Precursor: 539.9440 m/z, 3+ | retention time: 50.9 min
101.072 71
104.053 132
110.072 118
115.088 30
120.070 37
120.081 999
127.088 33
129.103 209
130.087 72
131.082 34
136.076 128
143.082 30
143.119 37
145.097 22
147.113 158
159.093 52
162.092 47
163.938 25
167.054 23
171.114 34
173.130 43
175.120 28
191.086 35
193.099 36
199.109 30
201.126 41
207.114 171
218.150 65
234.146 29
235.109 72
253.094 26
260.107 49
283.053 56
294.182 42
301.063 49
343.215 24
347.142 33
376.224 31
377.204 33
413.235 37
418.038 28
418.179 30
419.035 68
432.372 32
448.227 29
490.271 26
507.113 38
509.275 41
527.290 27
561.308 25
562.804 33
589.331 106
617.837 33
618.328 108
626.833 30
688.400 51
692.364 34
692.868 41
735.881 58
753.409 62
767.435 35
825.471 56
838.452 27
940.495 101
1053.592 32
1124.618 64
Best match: FSMQAIDHVVNSAAK, 0.99
Elemental formula: C70H112N20O22S | Theoretical neutral mass: 1616.7981 Da | Precursor mass error: +7.5 ppm | Intensity explained: 72% | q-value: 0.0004 | Neutral mass: 1616.810 Da | Residues whose order the peaks leave open: none
Ion assignments: 147.11 (y1); 218.15 (y2); 145.10 (y3 2+); 376.22 (y4); 490.27 (y5); 589.33 (y6); 688.40 (y7); 825.47 (y8); 413.24 (y8 2+); 940.50 (y9); 1053.59 (y10); 527.29 (y10 2+); 1124.62 (y11); 562.80 (y11 2+); 626.83 (y12 2+); 692.36 (y13 2+); 735.88 (y14 2+); 235.11 (b2); 129.10 (y1-H2O); 130.09 (y1-NH3); 201.13 (y2-NH3); 617.84 (y12-H2O 2+); 618.33 (y12-NH3 2+); 207.11 (a2); 115.09 (int. AA-CO); 143.08 (int. AA); 253.09 (int. DH); 260.11 (int. MQ); 347.14 (int. SMQ); 418.18 (int. SMQA); 101.07 (imm Q); 104.05 (imm M); 110.07 (imm H); 120.08 (imm F); 692.87 (y13 2+ isotope)

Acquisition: Species: Saccharomyces cerevisiae. The sample: material: mitochondria; genotype: fmp40 deletion; method: Orbitrap Exploris 480, DDA positive mode. Enzymatic digestion was performed using trypsin. Fragmentation was carried out by HCD.